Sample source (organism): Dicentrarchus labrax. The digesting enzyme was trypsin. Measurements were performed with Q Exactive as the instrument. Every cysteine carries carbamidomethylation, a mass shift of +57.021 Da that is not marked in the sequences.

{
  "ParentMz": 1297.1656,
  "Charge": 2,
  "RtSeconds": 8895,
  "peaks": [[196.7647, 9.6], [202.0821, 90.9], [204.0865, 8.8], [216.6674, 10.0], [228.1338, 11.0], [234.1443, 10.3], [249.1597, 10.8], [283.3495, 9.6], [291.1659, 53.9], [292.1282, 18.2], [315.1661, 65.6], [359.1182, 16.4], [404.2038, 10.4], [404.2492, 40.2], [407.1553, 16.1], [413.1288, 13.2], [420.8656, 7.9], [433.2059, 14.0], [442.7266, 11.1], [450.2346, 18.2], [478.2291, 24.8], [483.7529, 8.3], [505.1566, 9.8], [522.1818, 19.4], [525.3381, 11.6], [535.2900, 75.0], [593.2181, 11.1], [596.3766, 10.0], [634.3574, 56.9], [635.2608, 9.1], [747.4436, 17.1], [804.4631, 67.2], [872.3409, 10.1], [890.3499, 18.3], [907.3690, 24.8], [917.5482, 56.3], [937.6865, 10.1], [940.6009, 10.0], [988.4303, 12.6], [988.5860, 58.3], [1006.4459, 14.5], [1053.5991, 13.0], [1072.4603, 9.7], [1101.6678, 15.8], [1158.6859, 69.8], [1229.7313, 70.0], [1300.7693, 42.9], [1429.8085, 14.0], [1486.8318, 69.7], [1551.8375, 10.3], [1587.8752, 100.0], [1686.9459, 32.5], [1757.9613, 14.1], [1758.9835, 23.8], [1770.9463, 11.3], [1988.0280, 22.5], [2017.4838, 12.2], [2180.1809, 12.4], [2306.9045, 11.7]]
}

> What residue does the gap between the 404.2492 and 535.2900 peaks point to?
Difference 131.0408, in line with methionine (M) (residue mass 131.0405).

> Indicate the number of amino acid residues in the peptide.
It contains 26 residues.

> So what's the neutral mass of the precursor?
2592.317 Da. Working: subtract the proton mass 1.00728 from the m/z, then multiply by 2.

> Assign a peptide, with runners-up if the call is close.
SNLYQDDAVTGEAAGLALGLVMLGSK - 0.99

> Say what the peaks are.
y2 = 234.1443 | y3 = 291.1659 | y4 = 404.2492 | y5 = 535.2900 | y6 = 634.3574 | y7 = 747.4436 | y8 = 804.4631 | y9 = 917.5482 | y10 = 988.5860 | y11 = 1101.6678 | y12 = 1158.6859 | y13 = 1229.7313 | y14 = 1300.7693 | y15 = 1429.8085 | y16 = 1486.8318 | y17 = 1587.8752 | y18 = 1686.9459 | y21 = 1988.0280 | b2 = 202.0821 | b3 = 315.1661 | b4 = 478.2291 | b8 = 907.3690 | b9 = 1006.4459 | b8-NH3 = 890.3499 | b9-H2O = 988.4303 | a4 = 450.2346 | internal-NL = 228.1338 | internal-YQ = 292.1282 | internal-QDD = 359.1182 | internal-YQD = 407.1553 | internal-YQDD = 522.1818

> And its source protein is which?
26S proteasome non-ATPase regulatory subunit 1 (psmd1, A0A8C4GRV3), residues 497 to 522.

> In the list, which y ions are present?
y2, y3, y4, y5, y6, y7, y8, y9, y10, y11, y12, y13, y14, y15, y16, y17, y18 and y21.

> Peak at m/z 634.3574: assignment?
You are looking at y6 at m/z 634.3574, which corresponds to the last 6 residues (VMLGSK), charge 1+.

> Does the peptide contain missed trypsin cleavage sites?
None were missed.